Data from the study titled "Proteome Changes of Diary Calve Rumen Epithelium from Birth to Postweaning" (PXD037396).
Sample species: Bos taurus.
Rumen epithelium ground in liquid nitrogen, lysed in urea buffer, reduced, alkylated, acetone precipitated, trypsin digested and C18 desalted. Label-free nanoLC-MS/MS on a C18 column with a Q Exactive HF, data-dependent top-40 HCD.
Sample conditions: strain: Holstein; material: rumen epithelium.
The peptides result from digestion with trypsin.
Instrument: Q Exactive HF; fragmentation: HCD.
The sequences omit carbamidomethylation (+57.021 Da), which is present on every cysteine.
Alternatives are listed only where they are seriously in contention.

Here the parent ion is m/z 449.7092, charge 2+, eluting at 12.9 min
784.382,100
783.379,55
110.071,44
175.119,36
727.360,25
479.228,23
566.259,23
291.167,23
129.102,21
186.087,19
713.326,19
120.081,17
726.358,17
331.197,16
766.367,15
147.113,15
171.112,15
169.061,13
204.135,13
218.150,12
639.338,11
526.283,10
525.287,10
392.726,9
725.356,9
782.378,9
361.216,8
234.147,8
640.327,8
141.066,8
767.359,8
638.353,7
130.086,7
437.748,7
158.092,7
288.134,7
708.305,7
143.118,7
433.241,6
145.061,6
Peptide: ANFSGMSGK (99%)
Intensity explained: 29%
Bond coverage: 6 of 8
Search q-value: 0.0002
Precursor neutral mass: 897.404 Da
Order not fixed by the main ion series: A1-N2, G5-M6
Peak labels: 479.228 is y5, 566.259 is y6, 291.167 is y3, 129.102 is y1-H2O, 186.087 is b2, 713.326 is y7, 120.081 is F immonium, 147.113 is y1, 169.061 is b2-NH3, 204.135 is y2, 130.086 is y1-NH3, 158.092 is a2